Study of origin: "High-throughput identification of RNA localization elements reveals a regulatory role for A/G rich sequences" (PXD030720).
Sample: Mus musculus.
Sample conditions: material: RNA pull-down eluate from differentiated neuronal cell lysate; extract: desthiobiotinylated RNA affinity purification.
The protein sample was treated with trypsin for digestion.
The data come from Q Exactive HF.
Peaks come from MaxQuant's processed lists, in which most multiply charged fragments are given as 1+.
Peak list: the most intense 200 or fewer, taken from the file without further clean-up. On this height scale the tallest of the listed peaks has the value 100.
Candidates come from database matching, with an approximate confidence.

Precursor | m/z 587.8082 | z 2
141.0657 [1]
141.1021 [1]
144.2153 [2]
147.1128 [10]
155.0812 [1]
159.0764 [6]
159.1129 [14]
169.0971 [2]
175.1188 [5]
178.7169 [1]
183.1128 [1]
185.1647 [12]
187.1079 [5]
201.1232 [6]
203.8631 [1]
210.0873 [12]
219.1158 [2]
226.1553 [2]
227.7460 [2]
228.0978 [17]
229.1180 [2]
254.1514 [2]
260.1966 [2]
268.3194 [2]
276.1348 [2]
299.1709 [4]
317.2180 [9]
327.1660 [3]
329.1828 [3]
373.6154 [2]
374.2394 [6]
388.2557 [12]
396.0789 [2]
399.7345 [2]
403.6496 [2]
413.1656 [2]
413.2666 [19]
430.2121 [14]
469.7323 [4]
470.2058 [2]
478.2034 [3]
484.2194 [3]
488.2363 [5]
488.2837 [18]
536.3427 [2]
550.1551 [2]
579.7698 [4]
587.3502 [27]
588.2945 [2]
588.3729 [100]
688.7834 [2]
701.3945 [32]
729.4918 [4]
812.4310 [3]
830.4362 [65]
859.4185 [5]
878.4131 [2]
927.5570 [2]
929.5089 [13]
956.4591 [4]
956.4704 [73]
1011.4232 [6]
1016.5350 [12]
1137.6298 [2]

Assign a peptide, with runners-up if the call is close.
ASSVENVNGGLK
Posterior probability: 99%

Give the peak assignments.
y1 at 147.1128, y2 at 260.1966, y3 at 317.2180, y4 at 374.2394, y5 at 488.2837, y7 at 701.3945, y8 at 830.4362, y9 at 929.5089, y10 at 1016.5350, b2 at 159.0764, y8-H2O at 812.4310, b2-H2O at 141.0657, b3-H2O at 228.0978, b4-H2O at 327.1660, internal-SV-CO at 159.1129, internal-SV-H2O at 169.0971, internal-SV at 187.1079, internal-VE-CO at 201.1232, internal-VE at 229.1180

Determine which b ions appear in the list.
b2.